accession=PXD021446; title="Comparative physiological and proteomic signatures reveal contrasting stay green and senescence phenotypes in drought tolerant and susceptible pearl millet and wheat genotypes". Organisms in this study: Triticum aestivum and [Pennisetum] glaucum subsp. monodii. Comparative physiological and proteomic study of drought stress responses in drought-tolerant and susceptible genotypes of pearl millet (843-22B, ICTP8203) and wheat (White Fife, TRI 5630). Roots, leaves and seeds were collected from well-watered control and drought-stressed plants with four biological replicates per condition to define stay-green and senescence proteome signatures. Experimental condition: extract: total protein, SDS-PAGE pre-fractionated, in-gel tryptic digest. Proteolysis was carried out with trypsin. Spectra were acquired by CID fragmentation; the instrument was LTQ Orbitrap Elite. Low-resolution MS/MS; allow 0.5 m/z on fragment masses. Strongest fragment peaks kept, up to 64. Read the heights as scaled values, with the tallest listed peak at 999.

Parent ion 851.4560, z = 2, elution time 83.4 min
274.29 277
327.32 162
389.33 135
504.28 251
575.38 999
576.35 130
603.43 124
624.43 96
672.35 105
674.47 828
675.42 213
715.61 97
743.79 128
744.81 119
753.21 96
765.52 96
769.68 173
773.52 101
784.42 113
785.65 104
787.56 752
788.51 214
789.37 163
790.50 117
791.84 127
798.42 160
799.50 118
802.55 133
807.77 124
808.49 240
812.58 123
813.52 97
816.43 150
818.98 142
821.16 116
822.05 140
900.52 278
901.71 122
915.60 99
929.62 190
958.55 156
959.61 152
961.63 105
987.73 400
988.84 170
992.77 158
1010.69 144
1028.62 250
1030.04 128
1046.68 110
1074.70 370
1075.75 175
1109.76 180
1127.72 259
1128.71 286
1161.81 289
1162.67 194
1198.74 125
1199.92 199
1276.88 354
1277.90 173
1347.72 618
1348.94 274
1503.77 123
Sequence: VVGVADSSSLLVADDVR (secure, 99%)
Molecular formula: C72H124N20O27
Calculated mass: 1700.8945 Da
Measured neutral mass: 1700.897 Da
Fragment ions:
y2+	274.29
a4+	327.32
y3+	389.33
y4+	504.28
y5+	575.38
y5+ 13C	576.35
y6+	674.47
y6+ 13C	675.42
b9-H2O+	784.42
y7+	787.56
y7+ 13C	788.51
b9+	802.55
y8+	900.52
y8+ 13C	901.71
b10+	915.60
y9+	987.73
y9+ 13C	988.84
b11-H2O+	1010.69
b11+	1028.62
y10+	1074.70
y10+ 13C	1075.75
b12-H2O+	1109.76
b12+	1127.72
y11+	1161.81
y11+ 13C	1162.67
b13+	1198.74
y12+	1276.88
y12+ 13C	1277.90
y13+	1347.72
y15+	1503.77